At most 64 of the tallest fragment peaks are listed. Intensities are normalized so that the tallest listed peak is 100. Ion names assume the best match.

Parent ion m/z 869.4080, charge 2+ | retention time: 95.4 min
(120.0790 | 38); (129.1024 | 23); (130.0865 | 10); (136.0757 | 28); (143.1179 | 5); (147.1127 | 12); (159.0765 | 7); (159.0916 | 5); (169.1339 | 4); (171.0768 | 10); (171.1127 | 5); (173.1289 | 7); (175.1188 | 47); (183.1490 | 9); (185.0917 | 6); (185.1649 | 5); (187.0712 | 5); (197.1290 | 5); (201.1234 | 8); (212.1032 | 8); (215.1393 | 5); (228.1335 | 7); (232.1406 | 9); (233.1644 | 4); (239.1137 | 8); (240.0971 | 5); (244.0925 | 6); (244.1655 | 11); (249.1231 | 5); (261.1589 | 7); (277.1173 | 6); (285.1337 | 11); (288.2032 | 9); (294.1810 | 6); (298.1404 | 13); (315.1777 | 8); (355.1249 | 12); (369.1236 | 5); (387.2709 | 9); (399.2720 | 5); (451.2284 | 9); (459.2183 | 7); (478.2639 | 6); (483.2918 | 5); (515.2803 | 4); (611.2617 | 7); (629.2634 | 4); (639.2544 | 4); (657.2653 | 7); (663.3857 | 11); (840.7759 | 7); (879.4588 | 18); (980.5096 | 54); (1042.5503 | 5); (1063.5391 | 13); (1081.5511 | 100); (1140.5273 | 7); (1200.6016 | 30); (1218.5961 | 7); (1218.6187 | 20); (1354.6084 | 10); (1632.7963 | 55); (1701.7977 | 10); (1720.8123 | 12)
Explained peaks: y1 +R 175.1188, y3 +IV 387.2709, y5 +FE 663.3857, y7 +SE 879.4588, y8 +T 980.5096, y9 +T 1081.5511, y10 +H 1218.6187, b2 +EG 187.0712, b6 657.2653, y9-H2O 1063.5391, y10-H2O 1200.6016, b3-H2O 240.0971, b4-H2O 355.1249, b6-H2O 639.2544, a2 159.0765, int HT 239.1137, int GAD 244.0925, int EF-CO 249.1231, int EF 277.1173, int FH 285.1337, imm. F 120.0790
Proposed sequence: EGADFHTTSEFEIVR (confidence 0.99)
Mods: none
Elemental formula: C76H112N20O27
Organism: Schistosoma mansoni
Precursor neutral mass: 1736.801 Da

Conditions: Organism: Schistosoma mansoni. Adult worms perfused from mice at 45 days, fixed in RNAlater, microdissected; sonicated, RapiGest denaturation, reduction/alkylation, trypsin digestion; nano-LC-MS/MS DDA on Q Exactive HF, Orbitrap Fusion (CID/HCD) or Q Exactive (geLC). Enzymatic digestion was performed using trypsin.